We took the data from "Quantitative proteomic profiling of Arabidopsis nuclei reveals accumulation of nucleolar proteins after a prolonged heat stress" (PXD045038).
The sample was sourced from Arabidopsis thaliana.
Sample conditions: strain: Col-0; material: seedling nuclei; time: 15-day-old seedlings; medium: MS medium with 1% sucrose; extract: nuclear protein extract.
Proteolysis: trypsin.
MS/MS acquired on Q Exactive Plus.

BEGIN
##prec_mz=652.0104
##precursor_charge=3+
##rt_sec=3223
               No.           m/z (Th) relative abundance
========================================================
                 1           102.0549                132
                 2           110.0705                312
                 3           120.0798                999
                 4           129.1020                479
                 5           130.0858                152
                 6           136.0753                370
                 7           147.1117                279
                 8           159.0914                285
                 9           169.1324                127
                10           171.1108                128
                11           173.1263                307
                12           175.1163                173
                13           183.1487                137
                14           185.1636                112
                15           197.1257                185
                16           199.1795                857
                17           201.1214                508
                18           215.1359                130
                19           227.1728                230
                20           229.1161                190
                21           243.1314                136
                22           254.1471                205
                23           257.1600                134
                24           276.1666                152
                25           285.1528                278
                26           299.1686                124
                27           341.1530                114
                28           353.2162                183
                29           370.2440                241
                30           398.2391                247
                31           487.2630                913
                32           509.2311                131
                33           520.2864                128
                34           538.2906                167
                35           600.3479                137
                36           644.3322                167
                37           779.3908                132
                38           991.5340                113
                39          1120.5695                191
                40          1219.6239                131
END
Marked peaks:
- 102.0549: E immonium
- 110.0705: H immonium
- 129.1020: y1-H2O
- 130.0858: y1-NH3
- 136.0753: Y immonium
- 147.1117: y1
- 159.0914: W immonium
- 199.1795: a2
- 227.1728: b2
- 487.2630: y4
- 509.2311: internal EELH
- 600.3479: y5
- 991.5340: y8
- 1120.5695: y9
- 1219.6239: y10
Best match: LLEELHVEYEVLPGWK, 0.90
Mods: none | Molecular formula: C93H140N20O26 | Intensity explained: 47% | Bond coverage: 7 of 15 | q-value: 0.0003 | Measured neutral mass: 1953.009 Da